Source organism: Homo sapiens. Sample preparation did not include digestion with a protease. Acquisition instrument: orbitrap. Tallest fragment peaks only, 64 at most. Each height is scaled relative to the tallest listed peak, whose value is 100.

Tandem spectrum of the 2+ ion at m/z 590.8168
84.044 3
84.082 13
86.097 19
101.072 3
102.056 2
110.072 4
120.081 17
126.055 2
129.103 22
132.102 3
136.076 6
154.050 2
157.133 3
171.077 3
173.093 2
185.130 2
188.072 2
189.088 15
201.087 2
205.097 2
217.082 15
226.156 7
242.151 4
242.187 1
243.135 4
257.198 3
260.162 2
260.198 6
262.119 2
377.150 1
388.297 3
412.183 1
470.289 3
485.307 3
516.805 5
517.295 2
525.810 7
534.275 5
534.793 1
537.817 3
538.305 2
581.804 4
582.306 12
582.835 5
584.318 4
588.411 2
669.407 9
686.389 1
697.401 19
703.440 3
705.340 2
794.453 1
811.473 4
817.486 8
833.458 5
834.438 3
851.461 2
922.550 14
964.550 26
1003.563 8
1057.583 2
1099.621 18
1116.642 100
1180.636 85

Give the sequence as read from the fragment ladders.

Precursor at m/z 590.8168 and 2+, hence neutral mass 1179.619 Da.

y-ion series, C-terminus onward, starting at 19.018 (water plus a proton):
y1 132.102: +113.084 = L/I
y2 260.198: +128.096 = K
y3 388.297: +128.099 = K
y5 588.411: +200.114 = a gap consistent with L/I + S, or T + V
y6 703.440: +115.029 = D
y7 817.486: +114.046 = N
y8 964.550: +147.064 = F
MH+ exceeds the last y ion by 216.08, corresponding to a gap consistent with C + L/I, or D + T, or E + S

These steps get as far as [216.08 Da]FND[200.114 Da]KKL, leaving the gaps open. L is written for L/I.

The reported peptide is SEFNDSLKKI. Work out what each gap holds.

SE accounts for the 216.08 gap (calc. 216.075).
SL accounts for the 200.114 gap (calc. 200.116).
Its calculated mass is 1179.614 Da, and the precursor gives 1179.619.

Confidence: firm, 99%
Explained peaks: immonium E-H2O at 84.044, immonium K-NH3 at 84.082, immonium L/I at 86.097, immonium E at 102.056, immonium F at 120.081, y1 at 132.102, a2 at 189.088, b2 at 217.082, y2-H2O at 242.187, y2 at 260.198, int. FND at 377.150, y3 at 388.297, precursor-H2O^2 at 581.804, precursor-NH3^2 at 582.306, y5 at 588.411, y6 at 703.440, y7 at 817.486, y8 at 964.550